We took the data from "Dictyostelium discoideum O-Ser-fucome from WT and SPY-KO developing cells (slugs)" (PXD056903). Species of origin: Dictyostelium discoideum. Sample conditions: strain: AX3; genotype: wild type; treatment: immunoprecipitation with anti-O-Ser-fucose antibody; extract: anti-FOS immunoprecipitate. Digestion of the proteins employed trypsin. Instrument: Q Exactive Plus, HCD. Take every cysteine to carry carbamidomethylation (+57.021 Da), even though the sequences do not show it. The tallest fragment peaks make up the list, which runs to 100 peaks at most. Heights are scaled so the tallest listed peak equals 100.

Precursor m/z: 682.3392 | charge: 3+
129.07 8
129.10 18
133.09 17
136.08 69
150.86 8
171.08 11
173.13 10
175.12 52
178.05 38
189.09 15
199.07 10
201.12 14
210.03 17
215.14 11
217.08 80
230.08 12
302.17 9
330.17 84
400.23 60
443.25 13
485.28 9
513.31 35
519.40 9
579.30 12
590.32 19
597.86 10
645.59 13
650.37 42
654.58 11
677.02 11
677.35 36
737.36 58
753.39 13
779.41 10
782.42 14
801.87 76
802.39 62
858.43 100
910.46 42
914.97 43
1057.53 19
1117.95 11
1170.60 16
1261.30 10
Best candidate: TDILESSELFMEHLPQR
Conf.: firm, 99%
Modified residues: none
Molecular formula: C89H141N23O30S
Monoisotopic mass: 2043.9935 Da
Precursor mass error: +1.1 ppm
Bond coverage: 12 of 16
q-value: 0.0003
Source protein: Uncharacterized protein (DDB_G0286133, Q54M88)
Position in protein: 228-244
Organism: Dictyostelium discoideum
Measured neutral mass: 2043.996 Da
Annotation:
y1	175.12
y3	400.23
y4	513.31
y5	650.37
y6	779.41
y7	910.46
y8	1057.53
y9	1170.60
y12^2	737.36
y14^2	858.43
y15^2	914.97
b2	217.08
b3	330.17
b4	443.25
b2-H2O	199.07
a2	189.09
a3	302.17